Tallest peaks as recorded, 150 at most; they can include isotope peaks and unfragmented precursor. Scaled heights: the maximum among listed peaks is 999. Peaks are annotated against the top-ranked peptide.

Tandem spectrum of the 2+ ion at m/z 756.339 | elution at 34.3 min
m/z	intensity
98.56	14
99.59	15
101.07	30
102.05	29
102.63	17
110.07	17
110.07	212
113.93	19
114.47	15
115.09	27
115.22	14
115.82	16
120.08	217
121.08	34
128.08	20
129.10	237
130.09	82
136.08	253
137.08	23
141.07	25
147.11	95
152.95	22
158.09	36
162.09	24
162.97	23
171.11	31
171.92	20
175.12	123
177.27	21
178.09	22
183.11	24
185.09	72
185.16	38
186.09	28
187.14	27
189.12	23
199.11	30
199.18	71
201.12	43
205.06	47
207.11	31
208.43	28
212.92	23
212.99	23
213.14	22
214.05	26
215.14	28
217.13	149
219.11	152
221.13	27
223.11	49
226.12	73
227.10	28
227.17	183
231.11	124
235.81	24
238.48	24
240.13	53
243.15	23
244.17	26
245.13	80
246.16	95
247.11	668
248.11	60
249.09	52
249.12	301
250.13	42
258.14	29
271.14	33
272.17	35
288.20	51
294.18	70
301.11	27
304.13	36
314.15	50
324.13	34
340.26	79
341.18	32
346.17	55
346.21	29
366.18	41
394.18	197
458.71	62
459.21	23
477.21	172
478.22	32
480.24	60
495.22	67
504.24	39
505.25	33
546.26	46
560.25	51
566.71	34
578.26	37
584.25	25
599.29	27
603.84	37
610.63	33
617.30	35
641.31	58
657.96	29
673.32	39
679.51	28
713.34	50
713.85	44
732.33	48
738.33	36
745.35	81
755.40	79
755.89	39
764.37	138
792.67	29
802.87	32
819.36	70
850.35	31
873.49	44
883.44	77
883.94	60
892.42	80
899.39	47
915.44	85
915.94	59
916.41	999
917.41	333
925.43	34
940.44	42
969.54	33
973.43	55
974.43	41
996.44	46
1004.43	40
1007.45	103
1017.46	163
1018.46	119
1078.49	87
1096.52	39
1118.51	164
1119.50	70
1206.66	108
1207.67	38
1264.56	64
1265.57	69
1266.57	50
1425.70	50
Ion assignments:
m/z 175.12: y1
m/z 246.16: y2
m/z 546.26: y5
m/z 732.33: y7
m/z 819.36: y8
m/z 916.41: y9
m/z 458.71: y9(2+)
m/z 1017.46: y10
m/z 1118.51: y11
m/z 1265.57: y12
m/z 247.11: b2
m/z 394.18: b3
m/z 495.22: b4
m/z 158.09: y1-17
m/z 899.39: y9-17
m/z 477.21: b4-18
m/z 578.26: b5-18
m/z 162.09: a1
m/z 219.11: a2
m/z 366.18: a3
m/z 171.11: internal TP-28
m/z 185.09: internal PS
m/z 199.11: internal TP
m/z 221.13: internal FT-28
m/z 231.11: internal FT-18
m/z 249.12: internal FT
m/z 301.11: internal GEN
m/z 102.05: immonium E
m/z 120.08: immonium F
m/z 136.08: immonium Y
m/z 121.08: immonium F+i
m/z 137.08: immonium Y+i
m/z 248.11: b2+i
m/z 250.13: internal FT+i
m/z 459.21: y9(2+)+i
m/z 478.22: b4-18+i
m/z 917.41: y9+i
m/z 1018.46: y10+i
m/z 1119.50: y11+i
m/z 1266.57: y12+i
Best candidate: [+26.0157]-YGFTTPSGENGEAR (confidence 0.85); another sequence or form (confidence 0.15)
Modified residues: an acetaldehyde adduct on the N-terminus
Calculated monoisotopic mass: 1510.6688 Da
Bonds covered: 9 of 13
Protein's organism: Prevotella intermedia
Order taken from the database: Y1-G2, G8-E9, N10-E12

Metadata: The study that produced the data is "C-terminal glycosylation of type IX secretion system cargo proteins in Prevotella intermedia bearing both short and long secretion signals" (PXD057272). The sample comes from Prevotella intermedia ATCC 25611 = DSM 20706. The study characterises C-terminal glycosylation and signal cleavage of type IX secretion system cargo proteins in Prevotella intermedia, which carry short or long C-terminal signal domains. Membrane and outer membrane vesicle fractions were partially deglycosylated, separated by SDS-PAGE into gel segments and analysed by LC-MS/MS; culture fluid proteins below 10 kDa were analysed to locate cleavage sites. Sample details: strain: ATCC 25611; medium: brain-heart infusion and tryptic soy broth with hemin, vitamin K and cysteine; time: 24 h growth. Proteins were subjected to digestion with trypsin. Spectra were acquired on Orbitrap Fusion Lumos.